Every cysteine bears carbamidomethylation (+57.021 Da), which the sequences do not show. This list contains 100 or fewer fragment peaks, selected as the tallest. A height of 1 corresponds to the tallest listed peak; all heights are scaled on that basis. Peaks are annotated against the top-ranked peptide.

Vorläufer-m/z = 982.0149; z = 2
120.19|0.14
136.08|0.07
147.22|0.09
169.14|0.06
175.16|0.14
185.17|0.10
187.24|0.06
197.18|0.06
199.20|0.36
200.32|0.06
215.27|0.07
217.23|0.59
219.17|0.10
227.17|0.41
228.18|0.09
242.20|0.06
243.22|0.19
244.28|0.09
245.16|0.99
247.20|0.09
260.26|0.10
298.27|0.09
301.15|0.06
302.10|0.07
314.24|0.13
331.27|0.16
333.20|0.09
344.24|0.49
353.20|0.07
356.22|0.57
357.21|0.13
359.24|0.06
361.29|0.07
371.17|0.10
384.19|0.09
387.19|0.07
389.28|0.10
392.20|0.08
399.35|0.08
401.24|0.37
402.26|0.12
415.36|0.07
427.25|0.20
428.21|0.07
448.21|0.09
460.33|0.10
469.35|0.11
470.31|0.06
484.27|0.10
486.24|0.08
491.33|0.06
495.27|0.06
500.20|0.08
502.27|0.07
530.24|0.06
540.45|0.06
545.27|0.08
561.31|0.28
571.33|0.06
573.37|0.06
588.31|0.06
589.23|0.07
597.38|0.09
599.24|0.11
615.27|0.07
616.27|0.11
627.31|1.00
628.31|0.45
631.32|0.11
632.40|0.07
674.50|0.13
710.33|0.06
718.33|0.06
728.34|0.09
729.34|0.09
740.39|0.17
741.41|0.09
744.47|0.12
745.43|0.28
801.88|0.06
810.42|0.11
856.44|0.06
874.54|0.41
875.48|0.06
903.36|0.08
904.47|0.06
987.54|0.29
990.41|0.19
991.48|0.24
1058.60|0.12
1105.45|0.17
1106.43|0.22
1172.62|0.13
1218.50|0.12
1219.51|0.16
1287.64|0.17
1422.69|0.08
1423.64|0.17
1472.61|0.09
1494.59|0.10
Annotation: immonium F at 120.19 | y1 at 147.22 | a2 at 217.23 | b2-H2O at 227.17 | y2-H2O at 242.20 | y2-NH3 at 243.22 | b2 at 245.16 | y2 at 260.26 | y3-NH3 at 314.24 | y3 at 331.27 | b3 at 344.24 | y4 at 460.33 | b4 at 491.33 | b5-H2O at 530.24 | y5 at 561.31 | y6 at 674.50 | y7 at 745.43 | y15++ at 810.42 | y8-H2O at 856.44 | y8 at 874.54 | y8 isotope at 875.48 | y9 at 987.54 | y10 at 1058.60 | y11 at 1172.62 | b11 at 1218.50 | y12 at 1287.64
Putative peptide: MLVFGQDNAIEALTEAIK
Estimated confidence: 99%
Bonds covered: 15 of 17 | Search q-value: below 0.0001 | Neutral mass: 1962.015 Da | Stretches of unproven order: M1-L2, G5-Q6

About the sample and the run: Recorded for this sample: organism: Salmonella enterica serovar Typhimurium; material: cells; medium: M9CA medium with glucose. The protease used was trypsin. Acquired on Orbitrap Fusion Lumos. Fragment m/z values are accurate only to about 0.5.